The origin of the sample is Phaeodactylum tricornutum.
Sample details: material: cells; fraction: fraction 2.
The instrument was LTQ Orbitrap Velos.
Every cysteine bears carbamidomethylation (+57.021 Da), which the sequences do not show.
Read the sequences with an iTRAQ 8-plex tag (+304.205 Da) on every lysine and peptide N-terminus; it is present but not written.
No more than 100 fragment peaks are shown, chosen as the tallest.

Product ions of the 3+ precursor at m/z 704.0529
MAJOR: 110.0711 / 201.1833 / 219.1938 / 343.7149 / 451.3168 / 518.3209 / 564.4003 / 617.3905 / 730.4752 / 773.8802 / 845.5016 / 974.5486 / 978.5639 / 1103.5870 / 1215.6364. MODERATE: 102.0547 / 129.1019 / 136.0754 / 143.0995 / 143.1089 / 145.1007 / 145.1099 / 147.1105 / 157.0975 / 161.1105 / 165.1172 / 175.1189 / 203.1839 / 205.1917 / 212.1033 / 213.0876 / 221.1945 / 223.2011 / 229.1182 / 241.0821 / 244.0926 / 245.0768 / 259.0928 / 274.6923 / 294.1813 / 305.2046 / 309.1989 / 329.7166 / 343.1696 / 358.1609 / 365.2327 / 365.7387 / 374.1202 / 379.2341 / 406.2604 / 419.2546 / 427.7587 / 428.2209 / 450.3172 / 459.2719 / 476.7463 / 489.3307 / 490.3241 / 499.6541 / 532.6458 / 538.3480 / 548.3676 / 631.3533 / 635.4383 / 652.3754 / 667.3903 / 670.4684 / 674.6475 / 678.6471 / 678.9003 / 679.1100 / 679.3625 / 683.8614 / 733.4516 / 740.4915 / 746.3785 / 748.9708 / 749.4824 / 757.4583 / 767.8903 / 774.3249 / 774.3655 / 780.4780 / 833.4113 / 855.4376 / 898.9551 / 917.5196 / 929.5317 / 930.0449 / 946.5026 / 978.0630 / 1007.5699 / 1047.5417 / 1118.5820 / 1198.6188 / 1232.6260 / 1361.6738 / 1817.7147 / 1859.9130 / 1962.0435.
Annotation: 102.0547 imm(E) | 358.1609 internal-LDE | 374.1202 internal-DEE | 419.2546 b1 | 451.3168 y1 | 490.3241 a2 | 518.3209 b2 | 564.4003 y2 | 617.3905 b3 | 635.4383 y3 | 730.4752 b4 | 749.4824 y4 | 845.5016 b5 | 974.5486 b6 | 1007.5699 y6 | 1103.5870 b7 | 1232.6260 b8 | 1361.6738 b9
Proposed sequence: NVVLDEEEENAIK (confidence 0.99)
Modified residues: only the fixed ones
Cleavages seen: 12 of 12
Observed mass: 2109.137 Da
Residues whose order the peaks leave open: none